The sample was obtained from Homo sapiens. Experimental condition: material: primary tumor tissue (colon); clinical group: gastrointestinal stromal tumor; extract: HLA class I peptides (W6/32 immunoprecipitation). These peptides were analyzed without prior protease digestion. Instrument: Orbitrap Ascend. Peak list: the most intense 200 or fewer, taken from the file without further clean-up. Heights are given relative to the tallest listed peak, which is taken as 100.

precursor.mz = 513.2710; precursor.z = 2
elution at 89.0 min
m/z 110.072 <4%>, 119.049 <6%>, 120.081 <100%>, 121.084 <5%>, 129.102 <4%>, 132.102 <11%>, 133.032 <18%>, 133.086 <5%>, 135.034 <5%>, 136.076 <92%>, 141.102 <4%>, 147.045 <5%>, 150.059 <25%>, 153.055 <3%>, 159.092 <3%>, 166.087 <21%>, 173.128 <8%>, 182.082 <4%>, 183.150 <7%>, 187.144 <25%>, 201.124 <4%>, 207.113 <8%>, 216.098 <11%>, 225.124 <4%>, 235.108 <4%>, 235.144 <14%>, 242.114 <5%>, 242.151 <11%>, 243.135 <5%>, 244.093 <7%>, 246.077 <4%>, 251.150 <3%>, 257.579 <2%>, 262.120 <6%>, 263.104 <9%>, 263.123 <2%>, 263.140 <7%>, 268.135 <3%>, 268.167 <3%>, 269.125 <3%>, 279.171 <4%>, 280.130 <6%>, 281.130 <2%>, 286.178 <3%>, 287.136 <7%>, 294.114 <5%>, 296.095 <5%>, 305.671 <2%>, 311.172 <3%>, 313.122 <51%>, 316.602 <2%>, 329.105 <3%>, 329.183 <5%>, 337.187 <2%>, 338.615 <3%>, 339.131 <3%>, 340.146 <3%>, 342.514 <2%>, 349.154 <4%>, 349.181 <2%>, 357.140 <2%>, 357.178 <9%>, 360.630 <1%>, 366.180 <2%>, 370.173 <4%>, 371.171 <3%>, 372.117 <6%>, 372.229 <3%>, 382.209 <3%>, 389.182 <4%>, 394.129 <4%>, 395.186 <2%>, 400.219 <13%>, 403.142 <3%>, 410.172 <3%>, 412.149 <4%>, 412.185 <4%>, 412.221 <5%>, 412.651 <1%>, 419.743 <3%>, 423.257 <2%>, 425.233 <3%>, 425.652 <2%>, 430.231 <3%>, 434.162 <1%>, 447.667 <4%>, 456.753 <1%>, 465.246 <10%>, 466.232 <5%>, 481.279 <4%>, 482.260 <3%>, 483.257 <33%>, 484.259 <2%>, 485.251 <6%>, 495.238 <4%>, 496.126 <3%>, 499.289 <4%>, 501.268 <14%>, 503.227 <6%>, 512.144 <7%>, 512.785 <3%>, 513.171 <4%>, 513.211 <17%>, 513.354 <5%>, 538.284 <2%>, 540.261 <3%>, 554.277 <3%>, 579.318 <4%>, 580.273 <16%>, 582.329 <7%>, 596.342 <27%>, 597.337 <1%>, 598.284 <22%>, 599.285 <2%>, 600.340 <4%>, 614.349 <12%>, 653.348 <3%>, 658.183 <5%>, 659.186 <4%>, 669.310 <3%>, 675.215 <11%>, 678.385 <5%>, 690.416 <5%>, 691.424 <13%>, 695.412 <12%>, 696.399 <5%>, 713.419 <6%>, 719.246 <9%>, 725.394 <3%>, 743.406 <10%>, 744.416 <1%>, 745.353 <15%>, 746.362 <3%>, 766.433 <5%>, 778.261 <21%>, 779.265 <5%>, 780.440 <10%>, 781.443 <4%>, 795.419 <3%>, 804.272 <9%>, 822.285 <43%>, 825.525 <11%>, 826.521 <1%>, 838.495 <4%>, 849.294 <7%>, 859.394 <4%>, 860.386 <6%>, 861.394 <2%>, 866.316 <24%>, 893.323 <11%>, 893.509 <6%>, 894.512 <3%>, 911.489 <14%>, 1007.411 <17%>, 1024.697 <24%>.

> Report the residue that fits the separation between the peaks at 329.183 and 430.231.
Observed difference: 101.048. Matching residue: threonine (T). Residue mass: 101.048.

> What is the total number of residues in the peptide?
Its length is 9 residues.

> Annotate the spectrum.
y1 +M at 150.06; y2 +Y at 313.12; b3 +TIN at 329.18; b4 +T at 430.23; b5 +A at 501.27; b6 +I at 614.35; b7 +V at 713.42; b3-18 at 311.17; b4-18 at 412.22; b5-18 at 483.26; b6-18 at 596.34; b7-18 at 695.41; b7-17 at 696.40; a2 at 187.14; internal TAI-18 at 268.17; internal NTA-18 at 269.13; internal TAI at 286.18; internal NTA at 287.14; internal INTA at 400.22; immonium Y at 136.08; b5-18 iso1 at 484.26

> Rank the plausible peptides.
TINTAIVYM (99%)

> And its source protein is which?
Cyclin-T1 (CCNT1, O60563), residues 58 to 66 (shared; other genes: 1).